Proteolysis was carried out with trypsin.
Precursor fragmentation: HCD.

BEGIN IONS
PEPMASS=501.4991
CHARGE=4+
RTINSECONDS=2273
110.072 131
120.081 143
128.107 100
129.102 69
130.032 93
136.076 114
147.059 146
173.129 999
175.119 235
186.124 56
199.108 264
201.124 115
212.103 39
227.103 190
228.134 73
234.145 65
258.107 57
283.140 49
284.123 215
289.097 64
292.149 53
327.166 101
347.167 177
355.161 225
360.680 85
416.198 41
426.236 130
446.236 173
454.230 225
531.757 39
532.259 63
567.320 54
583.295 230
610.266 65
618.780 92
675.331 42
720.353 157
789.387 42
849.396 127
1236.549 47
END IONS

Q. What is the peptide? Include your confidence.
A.
  SIPEGAVIC[Propionamide]NVEHHVGDR	90%

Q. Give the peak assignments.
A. 175.119 -> y1, 347.167 -> y3, 446.236 -> y4, 583.295 -> y5, 292.149 -> y5 2+, 720.353 -> y6, 360.680 -> y6 2+, 849.396 -> y7, 531.757 -> y9 2+, 1236.549 -> y10, 618.780 -> y10 2+, 201.124 -> b2, 416.198 -> y7-H2O 2+, 610.266 -> y10-NH3 2+, 173.129 -> a2, 199.108 -> internal PE-CO, 227.103 -> internal PE, 228.134 -> internal GAV, 258.107 -> internal EGA, 284.123 -> internal PEG, 289.097 -> internal C[Propionamide]N, 355.161 -> internal PEGA, 454.230 -> internal PEGAV, 110.072 -> H immonium

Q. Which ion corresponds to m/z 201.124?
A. m/z 201.124 is due to b2, that is, the first 2 residues (SI), charge 1+.

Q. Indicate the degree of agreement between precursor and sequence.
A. Referenced to the computed m/z of 501.4995, the error is -0.9 ppm.